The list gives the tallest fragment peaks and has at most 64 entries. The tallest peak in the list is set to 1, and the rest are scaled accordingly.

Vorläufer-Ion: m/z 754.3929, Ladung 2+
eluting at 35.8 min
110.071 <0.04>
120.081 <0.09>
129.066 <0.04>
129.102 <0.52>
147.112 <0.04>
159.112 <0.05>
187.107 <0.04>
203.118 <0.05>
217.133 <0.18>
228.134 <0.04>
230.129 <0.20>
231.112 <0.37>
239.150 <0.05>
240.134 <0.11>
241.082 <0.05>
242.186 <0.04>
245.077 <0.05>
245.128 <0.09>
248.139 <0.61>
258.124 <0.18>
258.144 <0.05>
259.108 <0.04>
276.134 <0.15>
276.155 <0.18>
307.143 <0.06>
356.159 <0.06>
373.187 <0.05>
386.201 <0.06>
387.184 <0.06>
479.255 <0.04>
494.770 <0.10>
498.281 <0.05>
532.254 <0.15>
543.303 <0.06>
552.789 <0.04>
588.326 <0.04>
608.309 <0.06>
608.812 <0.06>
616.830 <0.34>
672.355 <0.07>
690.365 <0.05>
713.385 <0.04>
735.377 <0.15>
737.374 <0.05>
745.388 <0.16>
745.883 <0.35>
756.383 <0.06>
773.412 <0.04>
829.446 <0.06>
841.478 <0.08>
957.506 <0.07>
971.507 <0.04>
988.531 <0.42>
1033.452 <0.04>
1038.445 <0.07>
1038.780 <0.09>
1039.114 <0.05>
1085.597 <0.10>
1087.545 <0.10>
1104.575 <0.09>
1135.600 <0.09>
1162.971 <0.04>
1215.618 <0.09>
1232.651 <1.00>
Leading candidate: QFPFPRPPHQKE (0.99)
Molecular formula: C71H102N20O17 | Theoretical neutral mass: 1506.7732 Da | Mass error: -1.3 ppm | Intensity explained: 49% | Bond coverage: 7 of 11 | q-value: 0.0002 | Observed mass: 1506.771 Da | Peptide ends: one end was not made by the enzyme | Stretches of unproven order: P5-R6, P7-H9, K11-E12
Ion assignments:
- y2, 276.155
- y6, 735.377
- y8, 988.531
- y8++, 494.770
- y9, 1135.600
- y11++, 690.365
- b2, 276.134
- b3, 373.187
- b6, 773.412
- b9, 1104.575
- b9++, 552.789
- y2-H2O, 258.144
- y3-H2O, 386.201
- y3-NH3, 387.184
- y8-NH3, 971.507
- b2-H2O, 258.124
- b2-NH3, 259.108
- b3-NH3, 356.159
- b6-NH3, 756.383
- b9-NH3, 1087.545
- b10-NH3++, 608.309
- b11-NH3++, 672.355
- a2, 248.139
- precursor-H2O++, 745.388
- precursor-NH3++, 745.883
- internal FP-CO, 217.133
- internal FP, 245.128
- internal PFPR, 498.281
- internal PPHQK, 588.326
- internal PRPPHQ, 713.385
- imm H, 110.071
- imm F, 120.081
- b10-NH3++ isotope, 608.812

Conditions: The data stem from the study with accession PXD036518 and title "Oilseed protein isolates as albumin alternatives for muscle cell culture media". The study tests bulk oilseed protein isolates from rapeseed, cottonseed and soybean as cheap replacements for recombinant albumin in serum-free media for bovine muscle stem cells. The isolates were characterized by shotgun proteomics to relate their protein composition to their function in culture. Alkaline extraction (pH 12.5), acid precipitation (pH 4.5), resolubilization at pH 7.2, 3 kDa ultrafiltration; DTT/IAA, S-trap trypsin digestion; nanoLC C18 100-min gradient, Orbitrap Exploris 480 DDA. Experimental condition: organism: Glycine max; material: soybean protein isolate; extract: alkaline extraction, acid precipitation, soluble at pH 7.2, ultrafiltration 3 kDa. Protease: trypsin. Instrument: Orbitrap Exploris 480; fragmentation: HCD.